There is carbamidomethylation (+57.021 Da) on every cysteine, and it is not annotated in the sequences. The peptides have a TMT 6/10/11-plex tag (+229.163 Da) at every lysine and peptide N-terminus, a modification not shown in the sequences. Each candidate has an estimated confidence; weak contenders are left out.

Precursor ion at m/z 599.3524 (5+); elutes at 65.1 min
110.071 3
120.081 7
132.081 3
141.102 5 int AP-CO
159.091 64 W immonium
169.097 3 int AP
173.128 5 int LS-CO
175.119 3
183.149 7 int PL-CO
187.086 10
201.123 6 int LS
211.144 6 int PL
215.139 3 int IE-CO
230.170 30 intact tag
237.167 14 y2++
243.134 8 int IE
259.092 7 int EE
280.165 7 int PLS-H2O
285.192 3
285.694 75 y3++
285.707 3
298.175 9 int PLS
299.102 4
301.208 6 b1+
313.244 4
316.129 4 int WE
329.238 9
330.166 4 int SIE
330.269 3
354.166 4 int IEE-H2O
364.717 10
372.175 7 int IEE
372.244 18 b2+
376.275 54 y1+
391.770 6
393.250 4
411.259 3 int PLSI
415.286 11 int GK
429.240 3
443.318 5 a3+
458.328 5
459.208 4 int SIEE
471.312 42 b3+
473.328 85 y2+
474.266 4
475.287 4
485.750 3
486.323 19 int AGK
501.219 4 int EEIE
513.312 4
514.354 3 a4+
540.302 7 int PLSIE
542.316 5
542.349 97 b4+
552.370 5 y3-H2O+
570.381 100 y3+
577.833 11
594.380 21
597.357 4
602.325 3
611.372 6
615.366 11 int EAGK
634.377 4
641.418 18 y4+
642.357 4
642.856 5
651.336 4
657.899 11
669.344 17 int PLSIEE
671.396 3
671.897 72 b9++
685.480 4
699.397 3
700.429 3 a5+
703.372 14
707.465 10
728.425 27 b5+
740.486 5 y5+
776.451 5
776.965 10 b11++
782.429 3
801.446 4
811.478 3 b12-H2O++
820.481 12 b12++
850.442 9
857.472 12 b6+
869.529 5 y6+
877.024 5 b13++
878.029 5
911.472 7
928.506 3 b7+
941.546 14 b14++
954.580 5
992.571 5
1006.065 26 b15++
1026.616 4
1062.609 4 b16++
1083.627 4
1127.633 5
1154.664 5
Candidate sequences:
1. AAVAWEAGKPLSIEEIEVAPPK, probability 0.99
Elemental formula: C130[13C]12H229N28[15N]3O38
Calculated monoisotopic mass: 2991.7253 Da
Intensity explained: 78%
Cleavages seen: 19 of 21
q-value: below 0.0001
Protein match: Alcohol dehydrogenase class-3 (Adh5, P28474)
Taxon: Mus musculus
Order not shown by the fragments: G8-K9, P10-L11

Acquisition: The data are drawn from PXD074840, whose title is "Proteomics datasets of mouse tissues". Source species: Mus musculus. The proteins were cleaved with trypsin. The fragmentation method was HCD, and the measurements were made on Orbitrap Exploris 240.